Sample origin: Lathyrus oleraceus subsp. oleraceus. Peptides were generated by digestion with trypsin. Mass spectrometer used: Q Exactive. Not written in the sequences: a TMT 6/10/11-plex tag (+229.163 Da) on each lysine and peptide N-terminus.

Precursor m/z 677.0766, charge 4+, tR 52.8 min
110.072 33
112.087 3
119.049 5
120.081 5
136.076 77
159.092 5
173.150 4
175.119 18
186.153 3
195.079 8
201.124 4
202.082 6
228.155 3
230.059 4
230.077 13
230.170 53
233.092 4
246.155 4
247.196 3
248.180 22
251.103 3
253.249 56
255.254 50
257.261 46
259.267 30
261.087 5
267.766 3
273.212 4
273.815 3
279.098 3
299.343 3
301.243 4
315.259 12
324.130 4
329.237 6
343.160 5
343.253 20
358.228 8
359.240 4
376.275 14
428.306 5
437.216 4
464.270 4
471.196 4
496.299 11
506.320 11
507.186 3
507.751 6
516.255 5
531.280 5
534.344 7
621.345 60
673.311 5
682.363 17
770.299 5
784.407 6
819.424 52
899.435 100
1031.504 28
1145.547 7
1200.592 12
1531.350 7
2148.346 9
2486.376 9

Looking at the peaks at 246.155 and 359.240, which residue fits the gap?
The peaks are 113.085 apart, matching leucine or isoleucine (L/I) with residue mass 113.084.

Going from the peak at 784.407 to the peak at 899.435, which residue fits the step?
Gap: 115.028 | Match: aspartate (D) | Residue mass: 115.027

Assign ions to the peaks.
175.12 y1; 246.16 y2; 359.24 y3; 496.30 y4; 682.36 y6; 819.42 y7; 273.82 y7^3; 1031.50 y9; 516.26 y9^2; 1145.55 y10; 343.25 b1; 506.32 b2; 621.35 b3; 784.41 b4; 899.44 b5; 315.26 a1; 202.08 internal ND-CO; 230.08 internal ND; 251.10 internal YD-CO; 279.10 internal YD; 324.13 internal HGE; 343.16 internal NDL; 437.22 internal GEHL; 110.07 immonium H; 112.09 immonium R-NH3; 136.08 immonium Y; 230.17 cleaved tag

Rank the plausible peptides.
IYDYDVYNDLGNPDHGEHLAR, 0.99

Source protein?
Seed linoleate 9S-lipoxygenase-2 (LOX1.2, P14856, Pisum sativum), residues 209 to 229 (other genes whose proteins hold it: 1).

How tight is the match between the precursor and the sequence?
+1.9 ppm, based on a calculated m/z of 677.0753.

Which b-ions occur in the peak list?
b1, b2, b3, b4 and b5.

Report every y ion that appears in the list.
y1, y2, y3, y4, y6, y7, y9 and y10.